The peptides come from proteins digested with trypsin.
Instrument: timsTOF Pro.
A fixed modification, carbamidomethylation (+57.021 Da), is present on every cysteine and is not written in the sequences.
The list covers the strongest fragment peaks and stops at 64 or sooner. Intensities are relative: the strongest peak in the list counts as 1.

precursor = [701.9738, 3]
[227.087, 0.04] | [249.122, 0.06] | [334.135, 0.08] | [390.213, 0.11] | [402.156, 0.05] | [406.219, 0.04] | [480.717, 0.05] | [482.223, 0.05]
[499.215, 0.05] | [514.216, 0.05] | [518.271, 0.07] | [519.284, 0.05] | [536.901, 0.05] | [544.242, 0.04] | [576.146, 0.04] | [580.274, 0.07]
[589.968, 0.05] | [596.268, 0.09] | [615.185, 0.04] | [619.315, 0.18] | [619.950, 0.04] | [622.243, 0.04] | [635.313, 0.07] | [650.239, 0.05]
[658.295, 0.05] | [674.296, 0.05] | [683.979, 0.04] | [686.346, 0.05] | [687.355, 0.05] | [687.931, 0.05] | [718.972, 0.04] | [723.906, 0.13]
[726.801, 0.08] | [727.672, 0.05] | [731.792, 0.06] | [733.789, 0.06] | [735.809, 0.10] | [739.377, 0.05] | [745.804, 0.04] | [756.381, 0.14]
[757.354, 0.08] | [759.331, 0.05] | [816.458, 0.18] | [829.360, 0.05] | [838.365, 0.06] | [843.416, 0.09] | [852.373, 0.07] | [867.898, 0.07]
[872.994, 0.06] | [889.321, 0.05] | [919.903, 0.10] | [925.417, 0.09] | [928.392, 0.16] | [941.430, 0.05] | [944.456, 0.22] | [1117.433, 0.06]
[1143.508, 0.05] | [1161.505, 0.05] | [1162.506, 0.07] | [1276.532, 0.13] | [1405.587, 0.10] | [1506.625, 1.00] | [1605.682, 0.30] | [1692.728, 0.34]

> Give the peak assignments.
249.122 -> b2 | 390.213 -> y3 | 499.215 -> b4 | 518.271 -> y5 | 544.242 -> y10-NH3++ | 580.274 -> b5-H2O | 619.315 -> y6 | 756.381 -> y7 | 843.416 -> y8 | 928.392 -> y17++ | 944.456 -> y9 | 1143.508 -> y11-H2O | 1161.505 -> y11 | 1162.506 -> y11 isotope | 1276.532 -> y12 | 1405.587 -> y13 | 1506.625 -> y14 | 1605.682 -> y15 | 1692.728 -> y16

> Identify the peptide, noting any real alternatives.
FTYSVTEDGCTSHTGAWGK (prob. 0.99)